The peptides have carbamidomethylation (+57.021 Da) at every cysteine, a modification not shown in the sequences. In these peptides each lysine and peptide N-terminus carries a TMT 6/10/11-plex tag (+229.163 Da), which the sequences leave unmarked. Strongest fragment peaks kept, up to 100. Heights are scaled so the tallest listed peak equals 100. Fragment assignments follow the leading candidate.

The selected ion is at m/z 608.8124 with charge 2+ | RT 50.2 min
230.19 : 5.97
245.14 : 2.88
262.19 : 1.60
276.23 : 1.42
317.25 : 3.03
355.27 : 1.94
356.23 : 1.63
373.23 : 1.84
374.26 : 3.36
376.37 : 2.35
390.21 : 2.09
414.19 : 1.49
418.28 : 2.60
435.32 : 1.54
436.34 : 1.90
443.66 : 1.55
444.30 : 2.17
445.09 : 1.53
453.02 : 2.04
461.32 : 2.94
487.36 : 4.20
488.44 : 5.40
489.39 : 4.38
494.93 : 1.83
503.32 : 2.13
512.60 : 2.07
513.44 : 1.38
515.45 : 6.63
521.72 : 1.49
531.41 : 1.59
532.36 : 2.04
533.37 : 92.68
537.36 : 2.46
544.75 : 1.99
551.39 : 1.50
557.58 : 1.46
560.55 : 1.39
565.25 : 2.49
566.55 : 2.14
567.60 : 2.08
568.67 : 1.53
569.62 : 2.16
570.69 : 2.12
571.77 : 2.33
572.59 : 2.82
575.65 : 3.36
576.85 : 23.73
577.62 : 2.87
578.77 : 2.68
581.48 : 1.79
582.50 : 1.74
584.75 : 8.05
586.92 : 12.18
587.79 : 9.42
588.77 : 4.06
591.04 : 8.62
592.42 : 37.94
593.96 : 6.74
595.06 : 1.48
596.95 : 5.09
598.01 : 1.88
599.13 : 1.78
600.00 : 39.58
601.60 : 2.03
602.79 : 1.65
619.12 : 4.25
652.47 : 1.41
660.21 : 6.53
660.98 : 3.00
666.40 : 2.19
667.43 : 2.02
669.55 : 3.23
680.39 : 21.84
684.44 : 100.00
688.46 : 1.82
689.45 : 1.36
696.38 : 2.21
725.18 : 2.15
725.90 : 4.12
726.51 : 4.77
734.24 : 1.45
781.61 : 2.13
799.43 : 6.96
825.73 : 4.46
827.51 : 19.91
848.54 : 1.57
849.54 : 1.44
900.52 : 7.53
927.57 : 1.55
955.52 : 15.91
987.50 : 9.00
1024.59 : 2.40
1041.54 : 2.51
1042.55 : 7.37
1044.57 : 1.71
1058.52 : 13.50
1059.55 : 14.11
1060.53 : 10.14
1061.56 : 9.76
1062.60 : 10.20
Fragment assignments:
| m/z | ion |
|---|---|
| 537.36 | y4 |
| 684.44 | y5 +F |
| 799.43 | y6 +D |
| 900.52 | y7 +T |
| 317.25 | b1 +S |
| 418.28 | b2 +T |
| 533.37 | b3 +D |
| 680.39 | b4 +F |
| 827.51 | b5 +F |
| 955.52 | b6 +Q |
| 1042.55 | b7 +S |
| 245.14 | y2-NH3 |
| 666.40 | y5-H2O |
| 1024.59 | b7-H2O |
| 600.00 | precursor-H2O^2+ |
Interpretation: STDFFQSR (99%)
Modifications: only the fixed ones | Calculated mass: 1215.6087 Da | Share of listed intensity explained: 48% | Bonds covered: 7 of 7 | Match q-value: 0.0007 | From protein: Sortilin-related receptor (SORL1, Q92673) | Location: 280-287 | Protein's organism: Homo sapiens | Measured neutral mass: 1215.610 Da

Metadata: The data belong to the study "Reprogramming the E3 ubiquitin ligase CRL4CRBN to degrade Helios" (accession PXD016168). The sample was prepared from Homo sapiens. Sample conditions: run type: fraction series; strain: Jurkat; material: cells; health: T-cell acute lymphoblastic leukemia cell line; time: 4 hours; tmt channels: vehicle (DMSO) x3, ALV1 1 µM, ALV2 1 µM; fraction: 24. Digestion was done with trypsin. Precursors were fragmented using CID; instrument: Orbitrap Fusion Lumos. Expect fragment mass errors of up to 0.5 m/z.